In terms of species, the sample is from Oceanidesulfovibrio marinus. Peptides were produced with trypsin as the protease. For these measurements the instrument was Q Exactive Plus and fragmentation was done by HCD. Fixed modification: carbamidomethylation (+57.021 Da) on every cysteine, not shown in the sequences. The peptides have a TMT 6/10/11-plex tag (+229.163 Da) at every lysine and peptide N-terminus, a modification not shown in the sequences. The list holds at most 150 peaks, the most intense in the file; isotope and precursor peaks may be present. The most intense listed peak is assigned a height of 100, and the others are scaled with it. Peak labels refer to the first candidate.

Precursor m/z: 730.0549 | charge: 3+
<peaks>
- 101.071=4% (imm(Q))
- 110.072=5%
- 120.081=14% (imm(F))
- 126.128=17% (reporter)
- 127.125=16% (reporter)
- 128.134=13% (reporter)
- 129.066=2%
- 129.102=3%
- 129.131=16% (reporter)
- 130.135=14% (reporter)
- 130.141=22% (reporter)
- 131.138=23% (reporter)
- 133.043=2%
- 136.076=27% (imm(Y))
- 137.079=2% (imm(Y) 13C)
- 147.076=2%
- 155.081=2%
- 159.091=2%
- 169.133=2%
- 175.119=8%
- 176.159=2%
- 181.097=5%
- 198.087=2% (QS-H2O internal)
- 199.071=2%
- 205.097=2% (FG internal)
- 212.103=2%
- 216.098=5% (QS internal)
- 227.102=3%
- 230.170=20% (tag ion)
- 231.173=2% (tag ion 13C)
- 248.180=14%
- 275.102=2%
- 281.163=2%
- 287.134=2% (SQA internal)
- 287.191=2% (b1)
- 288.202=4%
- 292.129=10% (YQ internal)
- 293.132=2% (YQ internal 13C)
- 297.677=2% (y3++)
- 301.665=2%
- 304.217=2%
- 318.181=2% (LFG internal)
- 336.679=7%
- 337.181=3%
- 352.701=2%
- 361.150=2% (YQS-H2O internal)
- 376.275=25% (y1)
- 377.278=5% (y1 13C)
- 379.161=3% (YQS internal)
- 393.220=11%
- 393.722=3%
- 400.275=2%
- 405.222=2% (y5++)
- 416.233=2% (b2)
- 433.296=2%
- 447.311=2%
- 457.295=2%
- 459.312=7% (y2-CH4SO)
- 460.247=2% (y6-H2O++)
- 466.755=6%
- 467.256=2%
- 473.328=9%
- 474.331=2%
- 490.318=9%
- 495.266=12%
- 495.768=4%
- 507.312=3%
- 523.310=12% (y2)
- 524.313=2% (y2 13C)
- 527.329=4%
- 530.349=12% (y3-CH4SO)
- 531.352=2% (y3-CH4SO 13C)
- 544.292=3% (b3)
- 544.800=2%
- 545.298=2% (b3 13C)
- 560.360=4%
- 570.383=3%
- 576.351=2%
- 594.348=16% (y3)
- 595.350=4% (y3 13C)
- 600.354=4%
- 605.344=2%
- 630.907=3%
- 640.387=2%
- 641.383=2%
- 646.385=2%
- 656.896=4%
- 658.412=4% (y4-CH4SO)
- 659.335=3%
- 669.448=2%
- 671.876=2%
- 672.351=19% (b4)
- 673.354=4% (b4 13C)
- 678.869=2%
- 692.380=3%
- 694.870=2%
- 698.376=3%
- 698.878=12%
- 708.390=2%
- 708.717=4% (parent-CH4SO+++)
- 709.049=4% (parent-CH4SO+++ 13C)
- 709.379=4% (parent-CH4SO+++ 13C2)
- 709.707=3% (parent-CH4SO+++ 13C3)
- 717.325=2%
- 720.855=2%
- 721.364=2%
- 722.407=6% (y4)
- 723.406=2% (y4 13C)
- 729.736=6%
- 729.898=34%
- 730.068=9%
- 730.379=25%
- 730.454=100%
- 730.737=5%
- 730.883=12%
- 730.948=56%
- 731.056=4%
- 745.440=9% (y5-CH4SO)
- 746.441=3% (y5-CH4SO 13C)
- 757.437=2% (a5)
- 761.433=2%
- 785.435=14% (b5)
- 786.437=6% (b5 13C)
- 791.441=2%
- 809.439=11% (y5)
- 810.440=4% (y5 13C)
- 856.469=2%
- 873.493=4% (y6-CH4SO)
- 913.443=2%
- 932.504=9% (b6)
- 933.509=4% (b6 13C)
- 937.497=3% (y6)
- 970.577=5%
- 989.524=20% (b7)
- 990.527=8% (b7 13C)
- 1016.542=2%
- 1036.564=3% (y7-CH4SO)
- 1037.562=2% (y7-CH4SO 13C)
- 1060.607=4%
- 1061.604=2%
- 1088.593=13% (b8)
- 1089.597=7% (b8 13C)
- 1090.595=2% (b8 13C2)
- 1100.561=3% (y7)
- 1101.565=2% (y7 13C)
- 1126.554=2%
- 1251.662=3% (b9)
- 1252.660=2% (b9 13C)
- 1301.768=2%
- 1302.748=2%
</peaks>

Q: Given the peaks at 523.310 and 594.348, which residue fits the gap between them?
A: The distance between the peaks is 71.038, which fits the residue mass of alanine (A), 71.037.

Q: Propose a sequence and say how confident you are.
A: GEQQLFGVYQSQAM(+15.99)K (confidence 0.99)